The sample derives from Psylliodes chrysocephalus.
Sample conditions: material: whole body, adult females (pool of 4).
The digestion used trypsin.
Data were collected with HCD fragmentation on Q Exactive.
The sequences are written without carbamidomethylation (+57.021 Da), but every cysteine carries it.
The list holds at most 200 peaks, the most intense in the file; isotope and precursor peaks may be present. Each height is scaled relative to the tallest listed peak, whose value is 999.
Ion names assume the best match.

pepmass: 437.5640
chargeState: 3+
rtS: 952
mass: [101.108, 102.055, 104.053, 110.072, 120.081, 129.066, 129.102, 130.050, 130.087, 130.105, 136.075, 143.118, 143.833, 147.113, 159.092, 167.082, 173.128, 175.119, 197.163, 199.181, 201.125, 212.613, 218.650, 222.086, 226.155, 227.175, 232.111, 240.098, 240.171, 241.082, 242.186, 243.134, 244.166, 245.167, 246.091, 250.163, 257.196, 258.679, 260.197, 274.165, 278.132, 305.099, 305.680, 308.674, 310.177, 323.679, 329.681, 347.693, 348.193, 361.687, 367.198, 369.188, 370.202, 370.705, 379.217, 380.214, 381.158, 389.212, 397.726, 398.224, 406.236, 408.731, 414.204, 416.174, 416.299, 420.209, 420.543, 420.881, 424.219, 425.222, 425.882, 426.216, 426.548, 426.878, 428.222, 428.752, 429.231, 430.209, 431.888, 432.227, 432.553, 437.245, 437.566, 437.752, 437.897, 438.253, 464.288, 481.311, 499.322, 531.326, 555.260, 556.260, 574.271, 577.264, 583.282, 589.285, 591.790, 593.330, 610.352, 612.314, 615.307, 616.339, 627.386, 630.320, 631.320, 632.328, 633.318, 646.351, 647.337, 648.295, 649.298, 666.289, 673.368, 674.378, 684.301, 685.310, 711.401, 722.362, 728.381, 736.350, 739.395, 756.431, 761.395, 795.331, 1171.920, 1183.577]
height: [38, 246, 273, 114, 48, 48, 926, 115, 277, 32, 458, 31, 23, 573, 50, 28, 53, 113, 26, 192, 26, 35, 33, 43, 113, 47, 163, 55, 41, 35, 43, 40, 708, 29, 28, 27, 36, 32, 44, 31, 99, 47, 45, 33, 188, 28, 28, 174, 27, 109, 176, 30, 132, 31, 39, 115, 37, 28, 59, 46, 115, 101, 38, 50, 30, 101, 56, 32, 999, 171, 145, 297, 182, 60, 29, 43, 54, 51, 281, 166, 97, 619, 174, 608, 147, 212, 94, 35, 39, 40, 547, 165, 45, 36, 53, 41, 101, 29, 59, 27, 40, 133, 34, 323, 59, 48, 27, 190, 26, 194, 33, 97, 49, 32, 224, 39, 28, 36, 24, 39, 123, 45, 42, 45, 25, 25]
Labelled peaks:
101.108,a1
102.055,imm E
104.053,imm M
129.102,b2^2
130.087,y1-NH3
136.075,imm Y
147.113,y1
212.613,y4^2
240.171,b2-NH3
242.186,internal KL
243.134,internal LE
246.091,internal MGG
250.163,b4^2
257.196,b2
278.132,y5^2
305.680,b5-NH3^2
310.177,y2
367.198,y3
370.202,b6-NH3^2
370.705,b6-NH3^2 iso1
424.219,y4
425.222,y4 iso1
431.888,parent-NH3^3
437.566,parent^3
437.897,parent^3 iso1
481.311,b4-H2O
499.322,b4
555.260,y5
556.260,y5 iso1
574.271,b10-NH3^2
583.282,y10-NH3^2
591.790,y10^2
610.352,b5-NH3
627.386,b5
666.289,y6-H2O
684.301,y6
685.310,y6 iso1
739.395,b6-NH3
756.431,b6
795.331,y7-NH3
Proposed sequence: KKLEQEMGGYK [secure, 99%]
PTMs: none
Chemical formula: C57H95N15O18S
Calculated monoisotopic mass: 1309.6700 Da
Share of listed intensity explained: 48%
Cleavages seen: 9 of 10
Species: Psylliodes chrysocephalus
Observed mass: 1309.670 Da